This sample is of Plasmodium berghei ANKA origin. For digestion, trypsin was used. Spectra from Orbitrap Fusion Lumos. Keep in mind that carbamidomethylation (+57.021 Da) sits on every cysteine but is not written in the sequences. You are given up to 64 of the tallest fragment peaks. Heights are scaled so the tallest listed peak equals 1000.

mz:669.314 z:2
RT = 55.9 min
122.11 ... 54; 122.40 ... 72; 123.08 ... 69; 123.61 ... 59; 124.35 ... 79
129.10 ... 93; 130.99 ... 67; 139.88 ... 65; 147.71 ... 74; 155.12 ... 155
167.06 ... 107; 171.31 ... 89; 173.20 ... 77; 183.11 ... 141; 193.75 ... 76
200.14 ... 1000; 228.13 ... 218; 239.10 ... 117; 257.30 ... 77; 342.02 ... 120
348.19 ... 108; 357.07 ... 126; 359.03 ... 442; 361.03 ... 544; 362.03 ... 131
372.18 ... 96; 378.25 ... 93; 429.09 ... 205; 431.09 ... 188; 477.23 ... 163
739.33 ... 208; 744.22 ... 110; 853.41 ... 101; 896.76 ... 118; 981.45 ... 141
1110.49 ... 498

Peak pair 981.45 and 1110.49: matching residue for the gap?
That is a gap of 129.04, so it matches glutamate (E) (residue mass 129.04).

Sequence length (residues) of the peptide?
Residues: 11.

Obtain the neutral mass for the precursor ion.
A neutral mass of 1336.613 Da follows from (m/z − 1.00728) × 2.

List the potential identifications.
NIEEIFDESNK - 99%

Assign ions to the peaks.
y1-H2O	129.10
a2	200.14
b2	228.13
y3	348.19
internal IEE	372.18
y4	477.23
y6	739.33
y8	981.45
y9	1110.49

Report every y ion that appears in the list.
y3, y4, y6, y8 and y9.

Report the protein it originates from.
PHAX domain-containing protein, putative (PBANKA_0506100, A0A509AG33), residues 790 to 800.

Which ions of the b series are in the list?
b2.

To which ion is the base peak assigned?
For m/z 200.14, the assignment is a2: the first 2 residues (NI), charge 1+, minus CO.